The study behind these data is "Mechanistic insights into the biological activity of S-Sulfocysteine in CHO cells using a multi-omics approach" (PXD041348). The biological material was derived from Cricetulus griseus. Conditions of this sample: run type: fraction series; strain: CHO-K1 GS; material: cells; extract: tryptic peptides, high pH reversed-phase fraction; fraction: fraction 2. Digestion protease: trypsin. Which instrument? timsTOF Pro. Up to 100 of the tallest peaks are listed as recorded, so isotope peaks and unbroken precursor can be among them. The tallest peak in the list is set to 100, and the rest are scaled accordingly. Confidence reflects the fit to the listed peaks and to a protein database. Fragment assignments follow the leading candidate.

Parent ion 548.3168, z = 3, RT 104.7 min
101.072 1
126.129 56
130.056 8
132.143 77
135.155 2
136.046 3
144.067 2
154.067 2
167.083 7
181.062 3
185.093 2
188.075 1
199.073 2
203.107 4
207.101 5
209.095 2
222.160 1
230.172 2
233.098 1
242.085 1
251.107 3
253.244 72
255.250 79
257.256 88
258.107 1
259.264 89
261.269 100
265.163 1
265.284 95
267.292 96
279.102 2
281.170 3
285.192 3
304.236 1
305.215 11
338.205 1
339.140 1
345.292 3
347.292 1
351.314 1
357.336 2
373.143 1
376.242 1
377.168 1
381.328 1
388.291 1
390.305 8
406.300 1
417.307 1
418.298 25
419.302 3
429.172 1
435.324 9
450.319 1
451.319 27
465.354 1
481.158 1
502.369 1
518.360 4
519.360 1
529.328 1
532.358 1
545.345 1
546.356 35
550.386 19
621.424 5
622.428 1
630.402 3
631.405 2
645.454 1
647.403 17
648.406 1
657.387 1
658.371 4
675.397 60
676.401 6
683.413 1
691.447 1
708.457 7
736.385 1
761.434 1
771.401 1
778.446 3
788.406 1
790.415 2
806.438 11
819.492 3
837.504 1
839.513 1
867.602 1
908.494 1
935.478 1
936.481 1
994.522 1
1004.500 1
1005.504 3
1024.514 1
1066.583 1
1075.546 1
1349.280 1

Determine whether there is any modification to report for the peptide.
Yes. Present: a TMTpro tag on the N-terminus and a TMTpro tag on K9.

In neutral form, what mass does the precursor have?
By the relation M = (m/z − 1.00728) × 3, M is 1641.929 Da.

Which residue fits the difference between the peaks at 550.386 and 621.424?
The spacing of 71.038 matches alanine (A), whose residue mass is 71.037.

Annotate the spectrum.
451.319 is y1, 550.386 is y2, 621.424 is y3, 708.457 is y4, 837.504 is y5, 418.298 is b1, 546.356 is b2, 675.397 is b3, 806.438 is b4, 935.478 is b5, 819.492 is y5-H2O, 529.328 is b2-NH3, 657.387 is b3-H2O, 658.371 is b3-NH3, 1004.500 is b6-H2O, 1075.546 is b7-H2O, 390.305 is a1, 518.360 is a2, 647.403 is a3, 778.446 is a4, 101.072 is imm. Q, 305.215 is tag ion, 126.129 is tag reporter, 132.143 is tag reporter, 135.155 is tag reporter, 419.302 is b1 13C, 519.360 is a2 13C, 622.428 is y3 13C, 648.406 is a3 13C, 676.401 is b3 13C, 936.481 is b5 13C

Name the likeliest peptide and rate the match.
[TMTpro]-LQEMESAVK[TMTpro], probability 99%

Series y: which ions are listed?
y1, y2, y3, y4 and y5.

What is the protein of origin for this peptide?
Myosin-9 (H671_2g5970, A0A061IEH1), residues 1823 to 1831 (shared; other genes: 2).

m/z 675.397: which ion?
That's b3 at m/z 675.397, in other words the first 3 residues (LQE), charge 1+.